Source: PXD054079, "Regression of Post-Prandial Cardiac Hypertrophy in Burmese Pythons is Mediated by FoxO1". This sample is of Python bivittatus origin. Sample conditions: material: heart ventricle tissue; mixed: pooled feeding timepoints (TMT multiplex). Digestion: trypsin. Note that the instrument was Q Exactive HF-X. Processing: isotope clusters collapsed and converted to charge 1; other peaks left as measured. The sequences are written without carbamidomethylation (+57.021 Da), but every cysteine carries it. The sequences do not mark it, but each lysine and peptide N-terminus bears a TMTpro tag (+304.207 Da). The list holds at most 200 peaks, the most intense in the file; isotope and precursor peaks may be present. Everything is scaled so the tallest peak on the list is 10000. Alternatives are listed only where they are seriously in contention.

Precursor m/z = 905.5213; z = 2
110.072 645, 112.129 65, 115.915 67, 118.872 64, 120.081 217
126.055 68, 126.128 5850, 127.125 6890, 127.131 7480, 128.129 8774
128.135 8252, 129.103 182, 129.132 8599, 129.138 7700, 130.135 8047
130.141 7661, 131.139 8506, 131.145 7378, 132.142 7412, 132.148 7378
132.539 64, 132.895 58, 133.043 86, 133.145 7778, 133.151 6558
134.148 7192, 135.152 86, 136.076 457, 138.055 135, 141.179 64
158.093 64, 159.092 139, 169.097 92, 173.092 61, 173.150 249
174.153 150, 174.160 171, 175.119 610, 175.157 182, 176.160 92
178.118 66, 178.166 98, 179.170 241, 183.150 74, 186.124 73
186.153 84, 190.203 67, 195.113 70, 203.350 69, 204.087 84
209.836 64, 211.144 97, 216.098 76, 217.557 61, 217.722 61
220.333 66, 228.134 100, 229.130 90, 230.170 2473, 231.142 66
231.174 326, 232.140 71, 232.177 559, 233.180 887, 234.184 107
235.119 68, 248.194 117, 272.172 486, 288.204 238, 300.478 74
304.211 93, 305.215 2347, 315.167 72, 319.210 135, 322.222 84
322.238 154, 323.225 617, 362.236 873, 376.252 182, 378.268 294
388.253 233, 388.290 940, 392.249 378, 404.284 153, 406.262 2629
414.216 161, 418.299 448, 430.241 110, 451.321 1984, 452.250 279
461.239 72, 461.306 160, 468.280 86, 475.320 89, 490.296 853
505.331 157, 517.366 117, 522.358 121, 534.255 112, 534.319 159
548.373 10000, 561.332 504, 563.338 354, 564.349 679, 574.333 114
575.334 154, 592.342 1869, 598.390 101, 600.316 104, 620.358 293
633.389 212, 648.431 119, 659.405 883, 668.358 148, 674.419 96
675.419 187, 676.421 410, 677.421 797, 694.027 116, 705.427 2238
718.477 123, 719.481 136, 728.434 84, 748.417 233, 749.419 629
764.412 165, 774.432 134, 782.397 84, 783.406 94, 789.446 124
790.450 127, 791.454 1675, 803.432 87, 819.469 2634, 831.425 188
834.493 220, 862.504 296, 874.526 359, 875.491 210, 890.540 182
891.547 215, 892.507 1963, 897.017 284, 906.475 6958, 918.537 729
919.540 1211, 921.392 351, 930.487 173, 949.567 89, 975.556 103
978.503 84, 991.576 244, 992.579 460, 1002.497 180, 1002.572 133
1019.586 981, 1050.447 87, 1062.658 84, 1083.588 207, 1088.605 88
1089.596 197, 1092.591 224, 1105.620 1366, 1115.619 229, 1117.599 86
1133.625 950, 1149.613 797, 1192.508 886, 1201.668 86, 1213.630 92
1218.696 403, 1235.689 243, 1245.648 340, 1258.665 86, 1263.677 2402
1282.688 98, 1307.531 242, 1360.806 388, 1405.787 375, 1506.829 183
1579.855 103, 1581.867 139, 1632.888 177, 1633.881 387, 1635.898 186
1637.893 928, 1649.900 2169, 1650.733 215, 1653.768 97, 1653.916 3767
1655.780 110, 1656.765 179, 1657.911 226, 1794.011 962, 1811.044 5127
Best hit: TWINVTNEPK
Confidence: very high
Calculated mass: 1809.0282 Da; Precursor mass error: -0.1 ppm; Observed mass: 1809.028 Da
Labelled peaks: 126.128: reporter | 127.125: reporter | 127.131: reporter | 128.129: reporter | 128.135: reporter | 129.132: reporter | 129.138: reporter | 130.135: reporter | 130.141: reporter | 131.139: reporter | 131.145: reporter | 132.142: reporter | 132.148: reporter | 133.145: reporter | 133.151: reporter | 134.148: reporter | 135.152: reporter | 159.092: imm. W | 216.098: int. TN | 228.134: int. IN | 305.215: tag ion | 315.167: int. NVT | 378.268: a_1 | 406.262: b_1 | 414.216: int. WIN | 451.321: y_1 | 548.373: y_2 | 564.349: a_2 | 574.333: b_2-H2O | 592.342: b_2 | 659.405: y_3-H2O | 677.421: y_3 | 705.427: b_3 | 774.432: y_4-NH3 | 791.454: y_4 | 819.469: b_4 | 890.540: a_5 | 892.507: y_5 | 897.017: precursor-NH3++ | 918.537: b_5 | 991.576: y_6 | 1019.586: b_6 | 1105.620: y_7 | 1115.619: b_7-H2O | 1133.625: b_7 | 1201.668: y_8-NH3 | 1218.696: y_8 | 1245.648: b_8-NH3